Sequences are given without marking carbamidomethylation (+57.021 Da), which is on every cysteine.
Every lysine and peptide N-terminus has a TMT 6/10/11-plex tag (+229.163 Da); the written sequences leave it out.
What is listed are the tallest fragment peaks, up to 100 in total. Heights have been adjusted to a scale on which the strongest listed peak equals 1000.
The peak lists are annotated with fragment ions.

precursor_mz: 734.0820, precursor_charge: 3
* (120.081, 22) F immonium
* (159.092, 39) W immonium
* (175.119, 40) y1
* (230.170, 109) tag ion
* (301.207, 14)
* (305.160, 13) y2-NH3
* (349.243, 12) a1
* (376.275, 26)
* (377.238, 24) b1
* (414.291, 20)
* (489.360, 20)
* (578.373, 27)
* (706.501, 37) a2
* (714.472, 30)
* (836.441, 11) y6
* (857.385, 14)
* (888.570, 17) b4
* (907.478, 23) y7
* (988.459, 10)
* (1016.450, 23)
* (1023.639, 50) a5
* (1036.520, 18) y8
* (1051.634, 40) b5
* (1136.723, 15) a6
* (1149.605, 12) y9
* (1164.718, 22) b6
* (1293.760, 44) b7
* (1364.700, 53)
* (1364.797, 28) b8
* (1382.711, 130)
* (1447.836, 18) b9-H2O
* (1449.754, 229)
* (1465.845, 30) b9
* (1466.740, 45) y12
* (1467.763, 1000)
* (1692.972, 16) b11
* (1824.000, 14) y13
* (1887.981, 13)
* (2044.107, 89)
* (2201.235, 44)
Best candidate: FKPGYLEATLNWFR (0.99)
Modifications: only the fixed ones
Error: -0.2 ppm
Share of listed intensity explained: 29%
Cleavages seen: 10 of 13
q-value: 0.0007
Organism: Homo sapiens

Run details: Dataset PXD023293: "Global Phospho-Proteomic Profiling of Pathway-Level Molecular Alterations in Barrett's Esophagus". Species sampled: Homo sapiens. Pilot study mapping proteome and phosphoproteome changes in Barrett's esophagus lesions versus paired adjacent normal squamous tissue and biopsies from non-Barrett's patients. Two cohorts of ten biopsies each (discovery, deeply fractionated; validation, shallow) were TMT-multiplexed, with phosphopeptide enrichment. Sample conditions: material: esophageal biopsy; multiplexed: Barrett's esophagus, paired adjacent normal and non-Barrett's control biopsies. Digestion protease: trypsin. Tandem mass spectra were obtained on Q Exactive HF-X. Fragments with a clear isotope pattern were recalculated as singly charged ions.